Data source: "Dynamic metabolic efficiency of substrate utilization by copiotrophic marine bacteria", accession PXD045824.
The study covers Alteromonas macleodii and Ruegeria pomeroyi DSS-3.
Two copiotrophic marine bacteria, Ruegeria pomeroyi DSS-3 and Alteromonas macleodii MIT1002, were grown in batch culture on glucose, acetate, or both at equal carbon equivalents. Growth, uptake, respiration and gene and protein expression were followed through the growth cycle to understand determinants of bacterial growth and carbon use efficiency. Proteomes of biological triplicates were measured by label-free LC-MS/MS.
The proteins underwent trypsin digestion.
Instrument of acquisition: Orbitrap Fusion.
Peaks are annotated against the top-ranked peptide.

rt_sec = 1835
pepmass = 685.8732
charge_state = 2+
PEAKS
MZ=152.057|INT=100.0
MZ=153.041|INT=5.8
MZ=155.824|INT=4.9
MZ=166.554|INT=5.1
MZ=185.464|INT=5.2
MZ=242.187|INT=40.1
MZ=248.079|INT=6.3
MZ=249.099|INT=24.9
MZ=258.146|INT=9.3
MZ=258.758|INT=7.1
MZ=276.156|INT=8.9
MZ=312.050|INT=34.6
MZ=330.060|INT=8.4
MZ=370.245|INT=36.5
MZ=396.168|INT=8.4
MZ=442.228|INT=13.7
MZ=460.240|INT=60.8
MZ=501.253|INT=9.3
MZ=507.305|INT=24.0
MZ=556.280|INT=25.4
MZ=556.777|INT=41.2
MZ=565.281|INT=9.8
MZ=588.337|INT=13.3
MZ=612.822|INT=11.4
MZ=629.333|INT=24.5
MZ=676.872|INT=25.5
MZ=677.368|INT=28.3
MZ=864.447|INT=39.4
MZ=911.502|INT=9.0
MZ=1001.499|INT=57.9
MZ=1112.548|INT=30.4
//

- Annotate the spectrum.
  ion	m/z
y2 +EK	276.156
y4 +PS	460.240
y5 +K	588.337
y7 +FE	864.447
y8 +H	1001.499
y8++	501.253
y9++ +Q	565.281
y10++ +K	629.333
b2 +LK	242.187
b3 +Q	370.245
b4 +H	507.305
b7 +FEK	911.502
b10++ +PSE	612.822
y2-H2O	258.146
y4-H2O	442.228
y9-NH3	1112.548
y9-H2O++	556.280
y9-NH3++	556.777
parent-H2O++	676.872
parent-NH3++	677.368

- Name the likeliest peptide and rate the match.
  LKQHFEKPSEK - 0.99

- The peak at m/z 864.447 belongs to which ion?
  m/z 864.447: y7, the last 7 residues (FEKPSEK), charge 1+.

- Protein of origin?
  Small ribosomal subunit protein bS21 (rpsU, Q5LX29, Ruegeria pomeroyi), residues 32 to 42.

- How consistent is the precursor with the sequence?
  From the calculated m/z, 685.8750, an error of -2.6 ppm follows.